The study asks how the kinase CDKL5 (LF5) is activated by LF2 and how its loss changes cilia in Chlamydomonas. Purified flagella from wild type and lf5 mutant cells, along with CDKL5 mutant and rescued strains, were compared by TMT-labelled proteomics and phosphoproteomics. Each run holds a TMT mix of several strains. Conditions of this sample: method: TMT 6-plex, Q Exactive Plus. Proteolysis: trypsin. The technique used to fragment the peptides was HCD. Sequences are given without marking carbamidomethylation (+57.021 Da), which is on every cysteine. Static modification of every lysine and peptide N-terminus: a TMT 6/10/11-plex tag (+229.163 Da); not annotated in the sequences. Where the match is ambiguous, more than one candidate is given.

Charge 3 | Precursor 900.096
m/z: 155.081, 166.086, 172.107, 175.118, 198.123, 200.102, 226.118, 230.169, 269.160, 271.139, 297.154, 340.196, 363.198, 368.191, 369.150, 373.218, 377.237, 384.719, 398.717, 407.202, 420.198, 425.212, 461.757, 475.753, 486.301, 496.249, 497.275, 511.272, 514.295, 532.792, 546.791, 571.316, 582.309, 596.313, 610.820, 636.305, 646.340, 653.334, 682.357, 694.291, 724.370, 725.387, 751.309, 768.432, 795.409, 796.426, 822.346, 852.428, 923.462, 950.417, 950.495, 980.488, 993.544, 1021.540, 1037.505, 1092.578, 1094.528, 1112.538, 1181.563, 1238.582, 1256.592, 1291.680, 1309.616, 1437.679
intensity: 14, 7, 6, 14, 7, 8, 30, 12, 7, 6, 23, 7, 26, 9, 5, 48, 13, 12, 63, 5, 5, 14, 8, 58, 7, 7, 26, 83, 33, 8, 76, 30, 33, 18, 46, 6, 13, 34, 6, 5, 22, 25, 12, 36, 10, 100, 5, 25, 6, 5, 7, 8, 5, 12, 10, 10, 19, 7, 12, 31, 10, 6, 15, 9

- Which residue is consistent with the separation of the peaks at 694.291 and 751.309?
  Spacing 57.018 -> glycine (G), residue mass 57.021.

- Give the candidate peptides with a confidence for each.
  FHGPGAPGAAAGAAGSGGGAGAAGPGS[Phospho]PTR
Estimated confidence: 0.99
Also possible: n/a

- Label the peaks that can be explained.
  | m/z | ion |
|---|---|
| 175.118 | y1 |
| 373.218 | y3 |
| 694.291 | y6 |
| 751.309 | y7 |
| 822.346 | y8 |
| 377.237 | b1 |
| 514.295 | b2 |
| 571.316 | b3 |
| 725.387 | b5 |
| 363.198 | b5²⁺ |
| 796.426 | b6 |
| 398.717 | b6²⁺ |
| 950.495 | b8 |
| 475.753 | b8²⁺ |
| 1021.540 | b9 |
| 511.272 | b9²⁺ |
| 1092.578 | b10 |
| 546.791 | b10²⁺ |
| 582.309 | b11²⁺ |
| 610.820 | b12²⁺ |
| 1291.680 | b13 |
| 646.340 | b13²⁺ |
| 596.313 | y6-H3PO4 |
| 653.334 | y7-H3PO4 |
| 724.370 | y8-H3PO4 |
| 795.409 | y9-H3PO4 |
| 852.428 | y10-H3PO4 |
| 923.462 | y11-H3PO4 |
| 980.488 | y12-H3PO4 |
| 1037.505 | y13-H3PO4 |
| 1094.528 | y14-H3PO4 |
| 1181.563 | y15-H3PO4 |
| 1238.582 | y16-H3PO4 |
| 1309.616 | y17-H3PO4 |
| 1437.679 | y19-H3PO4 |
| 1112.538 | y29-H3PO4²⁺ |
| 486.301 | a2 |
| 768.432 | a6 |
| 993.544 | a9 |
| 155.081 | internal-GP |
| 200.102 | internal-GAA |
| 226.118 | internal-PGA |
| 271.139 | internal-GAAA |
| 297.154 | internal-APGA |
| 368.191 | internal-PGAAA |
| 425.212 | internal-PGAAAG |
| 230.169 | whole tag |